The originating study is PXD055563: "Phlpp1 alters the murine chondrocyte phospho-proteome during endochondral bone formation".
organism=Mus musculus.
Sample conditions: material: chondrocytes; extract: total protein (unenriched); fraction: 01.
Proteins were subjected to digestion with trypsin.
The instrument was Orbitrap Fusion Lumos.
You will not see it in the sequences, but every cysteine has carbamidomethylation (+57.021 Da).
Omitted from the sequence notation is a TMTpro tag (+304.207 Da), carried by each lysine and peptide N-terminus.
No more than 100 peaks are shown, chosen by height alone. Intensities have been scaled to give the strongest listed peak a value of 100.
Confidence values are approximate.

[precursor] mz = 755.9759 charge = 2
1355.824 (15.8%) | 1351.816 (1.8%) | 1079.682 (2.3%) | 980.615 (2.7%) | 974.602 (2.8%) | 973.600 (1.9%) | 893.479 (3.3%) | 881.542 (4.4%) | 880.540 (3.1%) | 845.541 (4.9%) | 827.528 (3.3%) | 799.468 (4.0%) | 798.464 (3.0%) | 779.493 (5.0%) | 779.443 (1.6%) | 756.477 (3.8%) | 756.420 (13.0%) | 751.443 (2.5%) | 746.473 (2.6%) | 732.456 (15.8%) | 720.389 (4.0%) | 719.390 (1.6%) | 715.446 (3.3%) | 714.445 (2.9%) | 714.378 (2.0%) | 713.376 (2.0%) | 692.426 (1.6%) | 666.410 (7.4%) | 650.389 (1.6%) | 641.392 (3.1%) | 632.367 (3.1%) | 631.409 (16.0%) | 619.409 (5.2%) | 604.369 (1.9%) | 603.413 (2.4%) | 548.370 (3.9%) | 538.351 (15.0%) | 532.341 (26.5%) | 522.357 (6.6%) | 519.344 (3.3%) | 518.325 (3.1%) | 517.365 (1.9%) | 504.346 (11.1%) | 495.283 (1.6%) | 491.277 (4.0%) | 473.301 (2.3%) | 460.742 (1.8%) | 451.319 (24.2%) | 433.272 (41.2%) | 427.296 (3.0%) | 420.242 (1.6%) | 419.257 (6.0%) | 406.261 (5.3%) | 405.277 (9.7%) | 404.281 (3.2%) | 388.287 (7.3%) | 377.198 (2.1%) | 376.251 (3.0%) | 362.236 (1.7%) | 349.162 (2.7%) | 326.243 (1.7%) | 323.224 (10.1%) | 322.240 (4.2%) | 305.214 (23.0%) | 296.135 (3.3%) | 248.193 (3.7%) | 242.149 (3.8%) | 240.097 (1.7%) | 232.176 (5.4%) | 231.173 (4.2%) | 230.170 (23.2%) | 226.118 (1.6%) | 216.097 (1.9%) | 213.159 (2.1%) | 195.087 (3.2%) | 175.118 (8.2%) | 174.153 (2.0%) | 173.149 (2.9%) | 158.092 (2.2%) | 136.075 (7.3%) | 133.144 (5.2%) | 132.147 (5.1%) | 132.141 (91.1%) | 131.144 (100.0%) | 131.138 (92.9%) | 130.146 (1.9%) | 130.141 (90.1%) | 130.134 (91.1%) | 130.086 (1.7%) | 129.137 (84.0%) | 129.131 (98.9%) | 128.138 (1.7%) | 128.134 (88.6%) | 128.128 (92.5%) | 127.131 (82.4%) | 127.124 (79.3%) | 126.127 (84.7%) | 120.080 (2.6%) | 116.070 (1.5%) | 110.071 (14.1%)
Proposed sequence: QVVTLQSK
Est. probability: 99%
Modified residues: only the fixed ones
Explained intensity: 83%
Protein: DNA mismatch repair protein Msh6 (Msh6, P54276)
Location: 886-893
Taxon: Mus musculus
Neutral mass: 1509.937 Da
Annotation:
tag reporter	131.144
tag reporter	129.131
tag reporter	131.138
tag reporter	128.128
tag reporter	130.134
tag reporter	132.141
tag reporter	130.141
tag reporter	128.134
tag reporter	126.127
tag reporter	129.137
tag reporter	127.131
tag reporter	127.124
b1+	433.272
b2+	532.341
y1+	451.319
cleaved tag	305.214
b3+	631.409
b4+	732.456
y2+	538.351
a2+	504.346
a1+	405.277
y3+	666.410
tag reporter	133.144
tag reporter	132.147
y4+	779.493
b5+	845.541
b5-H2O+	827.528
y5+	880.540
b4-H2O+	714.445
a3+	603.413
b6+	973.600
tag reporter	130.146
tag reporter	128.138